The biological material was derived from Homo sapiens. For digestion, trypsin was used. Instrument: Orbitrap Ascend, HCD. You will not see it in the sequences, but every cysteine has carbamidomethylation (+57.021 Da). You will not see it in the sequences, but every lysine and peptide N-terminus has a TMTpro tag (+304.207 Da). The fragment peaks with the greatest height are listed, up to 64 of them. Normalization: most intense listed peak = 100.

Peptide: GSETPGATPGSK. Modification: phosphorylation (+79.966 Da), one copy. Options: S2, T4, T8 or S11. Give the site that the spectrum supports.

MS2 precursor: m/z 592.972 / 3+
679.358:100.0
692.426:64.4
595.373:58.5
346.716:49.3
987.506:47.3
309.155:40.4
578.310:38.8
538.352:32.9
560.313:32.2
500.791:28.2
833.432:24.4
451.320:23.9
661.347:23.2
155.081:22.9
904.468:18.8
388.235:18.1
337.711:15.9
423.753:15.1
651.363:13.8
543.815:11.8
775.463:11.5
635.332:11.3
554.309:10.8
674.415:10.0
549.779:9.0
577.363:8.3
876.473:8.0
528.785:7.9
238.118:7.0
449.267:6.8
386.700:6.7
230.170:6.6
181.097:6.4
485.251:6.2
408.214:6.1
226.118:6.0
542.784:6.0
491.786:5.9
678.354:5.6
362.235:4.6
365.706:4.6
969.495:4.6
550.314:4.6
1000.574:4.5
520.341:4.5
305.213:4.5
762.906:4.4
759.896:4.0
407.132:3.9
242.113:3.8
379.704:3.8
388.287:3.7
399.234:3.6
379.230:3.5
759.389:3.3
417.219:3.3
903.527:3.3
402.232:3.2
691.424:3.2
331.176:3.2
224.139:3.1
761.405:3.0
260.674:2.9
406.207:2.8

Looking at y4++ at 346.716, y3 at 595.373 and y4 at 692.426, the match is with T8, not with S11. It is T8, and not T4, that fits b4 at 679.358, b6 at 833.432 and b7 at 904.468. Agreement with b3 at 578.310, b4 at 679.358 and b6 at 833.432 is found for T8 but not for S2. GSETPGAT(+79.97)PGSK, with T8 as the site.

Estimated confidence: confident, 99%
Fragment matches: [(451.32, "y1"), (538.35, "y2"), (595.37, "y3"), (692.43, "y4"), (346.72, "y4++"), (549.78, "y8++"), (362.24, "b1"), (449.27, "b2"), (578.31, "b3"), (679.36, "b4"), (833.43, "b6"), (904.47, "b7"), (520.34, "y2-H2O"), (260.67, "y2-H2O++"), (577.36, "y3-H2O"), (674.42, "y4-H2O"), (337.71, "y4-H2O++"), (775.46, "y5-H3PO4"), (388.24, "y5-H3PO4++"), (423.75, "y6-H3PO4++"), (903.53, "y7-H3PO4"), (1000.57, "y8-H3PO4"), (500.79, "y8-H3PO4++"), (661.35, "b4-H2O"), (987.51, "b8-H3PO4"), (550.31, "a3"), (651.36, "a4"), (876.47, "a7"), (560.31, "precursor-H3PO4+++"), (155.08, "PG internal"), (226.12, "PGA internal"), (242.11, "PGS internal"), (407.13, "PGAT(+79.97) internal"), (305.21, "whole tag")]